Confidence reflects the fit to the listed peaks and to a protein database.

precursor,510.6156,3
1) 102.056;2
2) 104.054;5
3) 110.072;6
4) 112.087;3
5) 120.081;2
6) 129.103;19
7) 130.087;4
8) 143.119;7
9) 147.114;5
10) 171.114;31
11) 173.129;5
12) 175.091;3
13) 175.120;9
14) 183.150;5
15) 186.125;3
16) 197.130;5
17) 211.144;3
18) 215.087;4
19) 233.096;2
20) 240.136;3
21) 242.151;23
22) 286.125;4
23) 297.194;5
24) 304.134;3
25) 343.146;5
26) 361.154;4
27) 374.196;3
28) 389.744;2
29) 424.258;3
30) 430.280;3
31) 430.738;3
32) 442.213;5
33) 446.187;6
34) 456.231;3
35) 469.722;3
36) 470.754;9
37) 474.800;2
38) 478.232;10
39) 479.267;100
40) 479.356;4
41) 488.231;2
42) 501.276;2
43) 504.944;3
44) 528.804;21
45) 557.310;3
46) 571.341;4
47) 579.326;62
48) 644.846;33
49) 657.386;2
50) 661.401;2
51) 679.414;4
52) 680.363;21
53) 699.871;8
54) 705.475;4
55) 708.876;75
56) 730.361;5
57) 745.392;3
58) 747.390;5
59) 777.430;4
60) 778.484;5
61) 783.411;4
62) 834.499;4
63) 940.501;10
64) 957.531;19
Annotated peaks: imm. M at 104.054, imm. R-NH3 at 112.087, a2 at 143.119, b2 at 171.114, y1 at 175.120, int(PI-CO) at 183.150, int(VP) at 197.130, int(PI) at 211.144, int(MT-H2O) at 215.087, int(MT) at 233.096, b3 at 242.151, int(AMT-H2O) at 286.125, int(AMT) at 304.134, int(GAMT) at 361.154, y7 2+ at 374.196, y8 2+ at 430.738, b5-H2O at 456.231, y9-NH3 2+ at 470.754, y9 2+ at 479.267, p-NH3 3+ at 504.944, y10 2+ at 528.804, y11 2+ at 579.326, y12 2+ at 644.846, y13 2+ at 680.363, y14-H2O 2+ at 699.871, y14 2+ at 708.876, y7-NH3 at 730.361, y7 at 747.390, y9-NH3 at 940.501, y9 at 957.531
Best match: LGAMTVPISGGNTRR (high)
Modified residues: none | Elemental formula: C63H112N22O20S | Theoretical neutral mass: 1528.8144 Da | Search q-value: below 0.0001 | From protein: Phenylacetate-coenzyme A ligase (DEACI_0825, A0A8S0XCR7) | Location: 140-154 | Organism: Acididesulfobacillus acetoxydans | Observed mass: 1528.825 Da

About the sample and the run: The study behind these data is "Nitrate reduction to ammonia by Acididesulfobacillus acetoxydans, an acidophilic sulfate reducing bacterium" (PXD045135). The sample analysed here came from Acididesulfobacillus acetoxydans. Sample details: strain: DSM 29876; material: cells; medium: anoxic basal medium with glycerol and yeast extract; time: mid-exponential phase; treatment: sulfate as electron acceptor (20 mM sulfate). Proteolytic enzyme: trypsin. Instrument used: Orbitrap Exploris 480. Fragmentation used: HCD.